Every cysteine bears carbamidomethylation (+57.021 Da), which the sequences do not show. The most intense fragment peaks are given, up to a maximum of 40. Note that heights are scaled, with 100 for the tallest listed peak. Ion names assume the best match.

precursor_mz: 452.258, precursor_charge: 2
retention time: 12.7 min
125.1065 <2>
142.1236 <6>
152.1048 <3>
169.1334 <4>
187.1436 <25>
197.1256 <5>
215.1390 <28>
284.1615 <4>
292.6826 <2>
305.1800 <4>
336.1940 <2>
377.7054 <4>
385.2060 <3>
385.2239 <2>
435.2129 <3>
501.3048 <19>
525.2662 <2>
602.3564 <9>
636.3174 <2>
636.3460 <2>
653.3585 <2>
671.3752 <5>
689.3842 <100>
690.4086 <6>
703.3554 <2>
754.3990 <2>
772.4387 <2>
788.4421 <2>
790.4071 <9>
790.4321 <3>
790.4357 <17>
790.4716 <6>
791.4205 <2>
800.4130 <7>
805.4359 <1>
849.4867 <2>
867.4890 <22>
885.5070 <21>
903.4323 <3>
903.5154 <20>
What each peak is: {"305.1800": "y3 +SAK", "501.3048": "y5 +PV", "602.3564": "y6 +T", "689.3842": "y7 +S", "790.4321": "y8 +T", "215.1390": "b2 +LT", "671.3752": "y7-H2O", "336.1940": "y7-H2O++", "197.1256": "b2-H2O", "284.1615": "b3-H2O", "385.2060": "b4-H2O", "187.1436": "a2", "903.5154": "p"}
Peptide matches:
- LTSTPVSAK | 0.99
Chemical formula: C39H70N10O14
Share of listed intensity explained: 62%
Bonds covered: 5 of 8
Organism: Opisthorchis viverrini
Order taken from the database: P5-V6, S7-K9

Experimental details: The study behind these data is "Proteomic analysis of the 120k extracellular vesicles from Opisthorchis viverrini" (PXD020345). Organism(s): Opisthorchis viverrini. Sample details: material: 120k extracellular vesicles from adult worm excretory/secretory products; medium: RPMI 1640 with 1% glucose; extract: intravesicular cargo proteins (sonication release); fraction: gel slice 2. enzyme=trypsin. The mass spectrometer used for acquisition was TripleTOF 6600.